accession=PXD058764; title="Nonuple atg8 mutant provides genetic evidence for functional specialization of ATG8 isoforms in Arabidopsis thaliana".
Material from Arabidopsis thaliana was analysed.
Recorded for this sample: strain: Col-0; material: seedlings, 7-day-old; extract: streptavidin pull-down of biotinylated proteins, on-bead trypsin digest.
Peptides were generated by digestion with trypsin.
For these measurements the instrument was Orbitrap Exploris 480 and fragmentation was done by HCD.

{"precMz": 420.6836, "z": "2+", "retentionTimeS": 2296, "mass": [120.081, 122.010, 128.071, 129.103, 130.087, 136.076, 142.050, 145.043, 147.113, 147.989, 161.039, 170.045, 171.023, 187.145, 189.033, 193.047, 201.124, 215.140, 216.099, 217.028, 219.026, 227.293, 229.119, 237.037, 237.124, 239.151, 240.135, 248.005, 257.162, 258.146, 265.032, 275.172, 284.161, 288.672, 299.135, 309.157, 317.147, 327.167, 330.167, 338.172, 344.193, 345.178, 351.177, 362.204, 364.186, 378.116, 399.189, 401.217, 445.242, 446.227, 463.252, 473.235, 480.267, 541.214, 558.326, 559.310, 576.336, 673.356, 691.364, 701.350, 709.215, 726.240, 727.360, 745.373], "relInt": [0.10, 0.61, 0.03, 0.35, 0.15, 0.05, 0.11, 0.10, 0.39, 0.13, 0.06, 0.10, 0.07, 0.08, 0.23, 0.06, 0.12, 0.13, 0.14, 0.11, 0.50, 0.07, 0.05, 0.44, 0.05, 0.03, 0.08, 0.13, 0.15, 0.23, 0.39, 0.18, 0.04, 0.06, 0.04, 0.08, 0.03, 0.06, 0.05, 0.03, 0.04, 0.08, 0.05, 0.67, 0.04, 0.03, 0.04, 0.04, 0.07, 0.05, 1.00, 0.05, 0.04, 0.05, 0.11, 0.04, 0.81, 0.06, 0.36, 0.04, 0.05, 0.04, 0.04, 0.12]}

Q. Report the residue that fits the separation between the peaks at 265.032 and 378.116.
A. The match is leucine or isoleucine (L/I): gap 113.084, residue mass 113.084.

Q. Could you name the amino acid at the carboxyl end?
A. Lysine (K).

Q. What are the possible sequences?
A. C[Methylthio]DLTSQK, probability 99%

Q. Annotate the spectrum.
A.
122.010 a1
129.103 y1-H2O
130.087 y1-NH3
147.113 y1
187.145 internal LT-CO
201.124 internal DL-CO
215.140 internal LT
216.099 internal SQ
229.119 internal DL
237.037 a2
257.162 y2-H2O
258.146 y2-NH3
265.032 b2
275.172 y2
288.672 y5²⁺
299.135 internal TSQ-H2O
317.147 internal TSQ
330.167 internal DLT
344.193 y3-H2O
345.178 y3-NH3
362.204 y3
378.116 b3
445.242 y4-H2O
446.227 y4-NH3
463.252 y4
558.326 y5-H2O
559.310 y5-NH3
576.336 y5
673.356 y6-H2O
691.364 y6

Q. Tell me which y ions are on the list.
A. y1, y2, y3, y4, y5 and y6.

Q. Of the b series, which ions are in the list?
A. b2 and b3.

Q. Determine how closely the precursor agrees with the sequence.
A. The calculated m/z equals 420.6831; accordingly, the error equals +1.1 ppm.

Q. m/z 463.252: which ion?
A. m/z: 463.252 | Ion: y4 | Description: the last 4 residues (TSQK), charge 1+